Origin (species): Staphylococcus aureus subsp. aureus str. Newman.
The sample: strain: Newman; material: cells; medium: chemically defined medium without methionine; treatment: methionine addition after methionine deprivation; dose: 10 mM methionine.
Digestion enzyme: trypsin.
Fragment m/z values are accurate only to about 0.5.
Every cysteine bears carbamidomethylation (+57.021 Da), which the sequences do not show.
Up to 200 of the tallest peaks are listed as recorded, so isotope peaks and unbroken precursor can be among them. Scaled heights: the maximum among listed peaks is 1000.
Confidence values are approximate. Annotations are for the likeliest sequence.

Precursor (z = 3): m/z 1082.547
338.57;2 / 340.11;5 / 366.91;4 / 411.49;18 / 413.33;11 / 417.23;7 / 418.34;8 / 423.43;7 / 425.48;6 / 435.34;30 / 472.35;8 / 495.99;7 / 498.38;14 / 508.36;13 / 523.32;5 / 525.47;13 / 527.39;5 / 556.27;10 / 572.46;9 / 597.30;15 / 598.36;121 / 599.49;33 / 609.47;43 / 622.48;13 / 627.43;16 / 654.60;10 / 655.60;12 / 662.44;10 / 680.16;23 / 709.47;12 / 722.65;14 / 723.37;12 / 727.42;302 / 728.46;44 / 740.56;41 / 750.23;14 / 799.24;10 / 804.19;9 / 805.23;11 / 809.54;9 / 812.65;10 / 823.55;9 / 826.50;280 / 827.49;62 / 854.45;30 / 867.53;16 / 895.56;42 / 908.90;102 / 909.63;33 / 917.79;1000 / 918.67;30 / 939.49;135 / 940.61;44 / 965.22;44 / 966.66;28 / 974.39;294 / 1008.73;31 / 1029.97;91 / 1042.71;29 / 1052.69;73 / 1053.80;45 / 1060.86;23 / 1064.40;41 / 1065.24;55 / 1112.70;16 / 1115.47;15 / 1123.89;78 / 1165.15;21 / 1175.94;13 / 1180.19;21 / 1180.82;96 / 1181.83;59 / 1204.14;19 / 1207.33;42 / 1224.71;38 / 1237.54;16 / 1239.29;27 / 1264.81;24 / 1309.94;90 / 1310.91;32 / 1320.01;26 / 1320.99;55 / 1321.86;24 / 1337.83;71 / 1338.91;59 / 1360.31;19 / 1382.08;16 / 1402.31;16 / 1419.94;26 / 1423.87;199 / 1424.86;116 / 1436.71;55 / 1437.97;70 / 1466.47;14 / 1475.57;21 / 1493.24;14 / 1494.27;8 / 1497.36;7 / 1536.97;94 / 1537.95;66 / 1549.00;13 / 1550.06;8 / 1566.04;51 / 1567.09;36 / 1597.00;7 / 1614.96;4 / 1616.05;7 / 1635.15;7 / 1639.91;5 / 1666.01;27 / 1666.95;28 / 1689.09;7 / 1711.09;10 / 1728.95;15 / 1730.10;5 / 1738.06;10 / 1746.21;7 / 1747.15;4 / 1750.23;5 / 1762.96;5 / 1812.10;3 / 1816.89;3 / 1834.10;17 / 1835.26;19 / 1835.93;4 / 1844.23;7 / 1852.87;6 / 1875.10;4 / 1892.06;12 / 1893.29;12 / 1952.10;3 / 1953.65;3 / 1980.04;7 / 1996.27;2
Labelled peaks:
mz,ion
965.22,y_17^2
1008.73,y_18^2
1309.94,y_23^2
740.56,b_7
917.79,b_17^2
609.47,b_6-18
908.90,b_17-18^2
Assignment: VITPDTIVVYESTVYPGATEEECVPVLEK[Label:13C(6)15N(2)] [0.60] / other [0.40]
Precursor neutral mass: 3244.619 Da